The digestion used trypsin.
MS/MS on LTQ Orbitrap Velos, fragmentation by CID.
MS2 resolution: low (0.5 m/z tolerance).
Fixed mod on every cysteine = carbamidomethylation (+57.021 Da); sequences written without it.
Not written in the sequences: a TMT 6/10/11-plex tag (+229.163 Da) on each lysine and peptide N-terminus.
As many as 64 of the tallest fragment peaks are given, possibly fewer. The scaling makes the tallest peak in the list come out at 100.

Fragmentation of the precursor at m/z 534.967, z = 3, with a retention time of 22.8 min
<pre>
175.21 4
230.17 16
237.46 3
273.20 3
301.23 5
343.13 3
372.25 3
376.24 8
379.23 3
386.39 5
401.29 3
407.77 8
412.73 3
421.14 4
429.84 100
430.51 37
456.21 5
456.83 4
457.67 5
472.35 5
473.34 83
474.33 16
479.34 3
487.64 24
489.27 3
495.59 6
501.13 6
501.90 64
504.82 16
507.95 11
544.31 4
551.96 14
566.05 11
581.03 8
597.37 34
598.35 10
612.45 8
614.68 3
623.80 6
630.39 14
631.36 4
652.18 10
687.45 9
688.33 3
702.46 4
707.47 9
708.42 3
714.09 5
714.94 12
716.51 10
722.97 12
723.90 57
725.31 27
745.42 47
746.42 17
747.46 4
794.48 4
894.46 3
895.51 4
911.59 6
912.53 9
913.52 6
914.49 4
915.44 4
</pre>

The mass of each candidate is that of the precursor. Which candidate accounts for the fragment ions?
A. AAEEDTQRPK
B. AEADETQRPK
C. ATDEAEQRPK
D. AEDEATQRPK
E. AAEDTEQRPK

A - AAEEDTQRPK. Matched fragment ions of the b and y series: 15 for A, 13 for B, 9 for C, 11 for D and 11 for E.

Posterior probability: 99%
Identified fragments: 376.24 [y1], 473.34 [y2], 429.84 [y5^2], 551.96 [y7^2], 652.18 [y9^2], 301.23 [b1], 372.25 [b2], 630.39 [b4], 745.42 [b5], 566.05 [b8^2], 273.20 [a1], 487.64 [y6^2 or b7^2], 612.45 [y3-NH3 or b4-H2O], 474.33 [y2 13C], 631.36 [b4 13C], 746.42 [b5 13C]